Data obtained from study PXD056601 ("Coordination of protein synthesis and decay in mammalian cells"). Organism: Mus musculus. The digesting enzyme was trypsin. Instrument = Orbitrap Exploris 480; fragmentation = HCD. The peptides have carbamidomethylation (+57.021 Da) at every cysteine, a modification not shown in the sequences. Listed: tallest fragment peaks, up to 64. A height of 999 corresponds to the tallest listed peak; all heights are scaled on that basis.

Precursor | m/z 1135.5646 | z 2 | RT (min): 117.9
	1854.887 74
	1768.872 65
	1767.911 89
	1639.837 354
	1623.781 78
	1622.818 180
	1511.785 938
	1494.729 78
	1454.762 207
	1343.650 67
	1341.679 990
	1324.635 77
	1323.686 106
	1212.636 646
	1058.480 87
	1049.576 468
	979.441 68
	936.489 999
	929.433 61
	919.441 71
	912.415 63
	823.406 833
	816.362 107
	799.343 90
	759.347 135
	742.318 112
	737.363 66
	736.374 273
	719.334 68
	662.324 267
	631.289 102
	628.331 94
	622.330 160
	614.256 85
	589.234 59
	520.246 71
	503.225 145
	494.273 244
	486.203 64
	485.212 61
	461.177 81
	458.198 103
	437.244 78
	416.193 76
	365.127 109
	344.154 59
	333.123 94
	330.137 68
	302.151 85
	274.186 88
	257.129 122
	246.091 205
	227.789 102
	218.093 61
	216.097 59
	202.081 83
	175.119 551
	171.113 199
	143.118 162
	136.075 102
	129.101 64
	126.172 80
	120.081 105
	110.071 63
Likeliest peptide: AVMNSQQGIEYILSNQGYVR
Conf.: 99%
Modified residues: none
Molecular formula: C98H156N28O32S
Calculated monoisotopic mass: 2269.1161 Da
Precursor error: -0.6 ppm
Cleavages seen: 18 of 19
From protein: Inverted formin-2 (Inf2, Q0GNC1)
Ions assigned: 136.075 = Imm-Y, 143.118 = a_2, 171.113 = b_2, 175.119 = y_1, 202.081 = int. NS, 216.097 = int. SQ, 246.091 = int. MN, 274.186 = y_2, 302.151 = b_3, 333.123 = int. MNS, 344.154 = int. SQQ, 416.193 = b_4, 437.244 = y_3, 458.198 = int. NSQQ, 461.177 = int. MNSQ, 485.212 = b_5-H2O, 486.203 = b_5-NH3, 494.273 = y_4, 503.225 = b_5, 614.256 = b_6-NH3, 622.330 = y_5, 631.289 = b_6, 719.334 = y_6-NH3, 736.374 = y_6, 742.318 = b_7-NH3, 759.347 = b_7, 799.343 = b_8-NH3, 816.362 = b_8, 823.406 = y_7, 912.415 = b_9-NH3, 919.441 = y_16-NH3^2, 929.433 = b_9, 936.489 = y_8, 1049.576 = y_9, 1058.480 = b_10, 1212.636 = y_10, 1323.686 = y_11-H2O, 1324.635 = y_11-NH3, 1341.679 = y_11, 1454.762 = y_12, 1494.729 = y_13-NH3, 1511.785 = y_13, 1622.818 = y_14-NH3, 1639.837 = y_14, 1767.911 = y_15